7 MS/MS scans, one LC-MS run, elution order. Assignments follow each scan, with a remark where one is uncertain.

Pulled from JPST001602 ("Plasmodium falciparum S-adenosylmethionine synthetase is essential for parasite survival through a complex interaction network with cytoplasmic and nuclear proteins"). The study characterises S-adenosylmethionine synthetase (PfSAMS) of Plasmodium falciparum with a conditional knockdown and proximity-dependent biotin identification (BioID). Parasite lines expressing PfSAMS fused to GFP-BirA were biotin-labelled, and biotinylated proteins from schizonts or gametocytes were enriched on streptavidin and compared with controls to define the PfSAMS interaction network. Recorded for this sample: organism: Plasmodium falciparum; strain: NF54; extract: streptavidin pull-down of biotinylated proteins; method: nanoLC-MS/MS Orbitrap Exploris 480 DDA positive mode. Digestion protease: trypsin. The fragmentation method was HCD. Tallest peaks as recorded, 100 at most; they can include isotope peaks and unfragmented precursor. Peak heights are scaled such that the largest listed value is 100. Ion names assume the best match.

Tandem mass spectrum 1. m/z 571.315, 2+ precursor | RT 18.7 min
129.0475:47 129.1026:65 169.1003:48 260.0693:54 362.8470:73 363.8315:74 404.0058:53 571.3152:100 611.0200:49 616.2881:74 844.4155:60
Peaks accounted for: 616.2881: y6, 129.1026: y1-H2O, 169.1003: b2-NH3, 571.3152: precursor^2+
Candidate peptides: {"KGIGGIPADADK": 0.60, "another sequence or form": 0.40}

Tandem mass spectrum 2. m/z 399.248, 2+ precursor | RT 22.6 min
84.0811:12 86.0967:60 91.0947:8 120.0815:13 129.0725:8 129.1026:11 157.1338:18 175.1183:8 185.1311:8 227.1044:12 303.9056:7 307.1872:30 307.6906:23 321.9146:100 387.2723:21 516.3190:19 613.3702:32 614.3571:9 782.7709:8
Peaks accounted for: 175.1183: y1, 387.2723: y3, 516.3190: y4, 613.3702: y5, 307.1872: y5^2+, 185.1311: b2, 157.1338: a2, 227.1044: internal PE, 86.0967: L/I immonium, 307.6906: y5^2+ M+1
Candidate peptides: {"IAPEVLR": 0.80, "another sequence or form": 0.20}

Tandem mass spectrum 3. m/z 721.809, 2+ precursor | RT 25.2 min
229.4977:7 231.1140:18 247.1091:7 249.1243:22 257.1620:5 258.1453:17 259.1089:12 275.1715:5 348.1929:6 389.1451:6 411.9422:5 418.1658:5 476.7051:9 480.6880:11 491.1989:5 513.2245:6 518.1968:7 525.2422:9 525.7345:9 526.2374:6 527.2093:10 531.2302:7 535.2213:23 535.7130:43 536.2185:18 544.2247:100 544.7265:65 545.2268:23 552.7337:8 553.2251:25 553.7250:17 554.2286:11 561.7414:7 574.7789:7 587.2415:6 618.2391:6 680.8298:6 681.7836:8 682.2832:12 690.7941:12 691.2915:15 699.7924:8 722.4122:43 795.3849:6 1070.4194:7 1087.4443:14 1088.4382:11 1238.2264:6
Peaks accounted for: none
Candidate peptides: unassigned

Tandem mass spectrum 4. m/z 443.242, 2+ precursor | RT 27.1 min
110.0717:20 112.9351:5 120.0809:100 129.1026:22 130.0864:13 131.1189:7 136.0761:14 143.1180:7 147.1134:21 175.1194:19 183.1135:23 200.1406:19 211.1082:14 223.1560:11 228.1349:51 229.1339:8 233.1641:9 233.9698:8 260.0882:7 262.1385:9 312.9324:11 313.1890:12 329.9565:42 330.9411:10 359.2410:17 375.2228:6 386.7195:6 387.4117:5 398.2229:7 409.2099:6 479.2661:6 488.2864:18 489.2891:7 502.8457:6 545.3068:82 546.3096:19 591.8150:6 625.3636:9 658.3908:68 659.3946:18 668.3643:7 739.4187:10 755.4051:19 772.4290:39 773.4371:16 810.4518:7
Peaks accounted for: none
Candidate peptides: no peptide assigned

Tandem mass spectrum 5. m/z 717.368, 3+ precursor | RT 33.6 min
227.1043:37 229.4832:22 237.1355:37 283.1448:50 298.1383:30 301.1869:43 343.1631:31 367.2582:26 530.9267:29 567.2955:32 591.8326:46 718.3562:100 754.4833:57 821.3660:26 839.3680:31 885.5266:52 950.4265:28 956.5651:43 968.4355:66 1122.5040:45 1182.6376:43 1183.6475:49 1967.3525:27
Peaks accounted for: none
Candidate peptides: unassigned

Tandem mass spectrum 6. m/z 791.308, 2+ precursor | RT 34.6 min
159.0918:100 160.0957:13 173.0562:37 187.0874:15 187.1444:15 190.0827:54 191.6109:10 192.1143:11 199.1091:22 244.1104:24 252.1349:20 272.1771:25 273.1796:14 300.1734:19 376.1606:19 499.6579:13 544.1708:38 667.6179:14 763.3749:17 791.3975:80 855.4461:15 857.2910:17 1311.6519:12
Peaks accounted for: none
Candidate peptides: unknown

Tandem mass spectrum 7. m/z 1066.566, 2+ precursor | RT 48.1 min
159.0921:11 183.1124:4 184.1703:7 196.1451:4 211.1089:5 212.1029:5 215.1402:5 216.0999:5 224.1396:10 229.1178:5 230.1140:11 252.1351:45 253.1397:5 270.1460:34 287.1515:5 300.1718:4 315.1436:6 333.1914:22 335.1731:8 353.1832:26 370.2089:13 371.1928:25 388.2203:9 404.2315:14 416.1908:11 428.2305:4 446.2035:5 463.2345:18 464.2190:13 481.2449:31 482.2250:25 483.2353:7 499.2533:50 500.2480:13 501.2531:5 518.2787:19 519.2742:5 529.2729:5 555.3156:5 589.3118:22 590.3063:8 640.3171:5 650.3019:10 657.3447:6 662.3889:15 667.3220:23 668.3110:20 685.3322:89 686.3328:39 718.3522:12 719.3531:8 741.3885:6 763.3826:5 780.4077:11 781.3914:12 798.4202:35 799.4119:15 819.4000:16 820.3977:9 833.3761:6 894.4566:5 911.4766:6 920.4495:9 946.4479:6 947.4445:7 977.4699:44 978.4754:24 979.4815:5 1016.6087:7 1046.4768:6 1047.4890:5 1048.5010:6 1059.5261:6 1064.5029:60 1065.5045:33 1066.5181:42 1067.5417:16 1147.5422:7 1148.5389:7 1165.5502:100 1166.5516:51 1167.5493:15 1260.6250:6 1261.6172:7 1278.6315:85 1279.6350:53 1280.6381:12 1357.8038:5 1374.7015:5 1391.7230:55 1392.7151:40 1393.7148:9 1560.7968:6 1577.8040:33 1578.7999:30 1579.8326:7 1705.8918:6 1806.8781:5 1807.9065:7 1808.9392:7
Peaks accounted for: none
Candidate peptides: unidentified